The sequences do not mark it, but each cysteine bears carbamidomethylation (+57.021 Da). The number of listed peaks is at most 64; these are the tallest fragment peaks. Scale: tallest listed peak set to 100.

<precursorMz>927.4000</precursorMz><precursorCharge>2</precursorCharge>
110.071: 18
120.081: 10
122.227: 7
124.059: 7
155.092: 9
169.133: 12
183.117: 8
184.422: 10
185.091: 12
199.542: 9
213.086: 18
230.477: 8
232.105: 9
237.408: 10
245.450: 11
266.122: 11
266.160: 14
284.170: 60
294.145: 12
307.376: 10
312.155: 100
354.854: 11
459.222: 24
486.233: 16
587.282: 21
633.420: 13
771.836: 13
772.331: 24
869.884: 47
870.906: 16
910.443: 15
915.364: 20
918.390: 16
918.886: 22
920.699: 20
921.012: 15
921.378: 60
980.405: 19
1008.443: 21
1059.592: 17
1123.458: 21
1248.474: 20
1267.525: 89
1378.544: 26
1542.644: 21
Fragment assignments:
ion	m/z
b3	312.155
y12	1267.525
y2	284.170
y16++	869.884
y13-NH3	1378.544
b4	459.222
y14++ isotope	772.331
p-NH3++	918.886
y14	1542.644
b5	587.282
y10	1123.458
y9	1008.443
imm H	110.071
b2	213.086
y4	486.233
p-H2O++	918.390
y2-H2O	266.160
y14++	771.836
a2	185.091
b3-H2O	294.145
imm F	120.081
Best candidate: DPVFQGSDSSGYQSDHK (very strong, 99%)
Modified residues: none; Formula: C78H112N22O31; Monoisotopic mass: 1852.7864 Da; Precursor mass error: -0.5 ppm; Matched intensity: 64%; Organism: Homo sapiens; Measured neutral mass: 1852.785 Da

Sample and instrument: Sample: Homo sapiens. Ion dissociation was performed by HCD.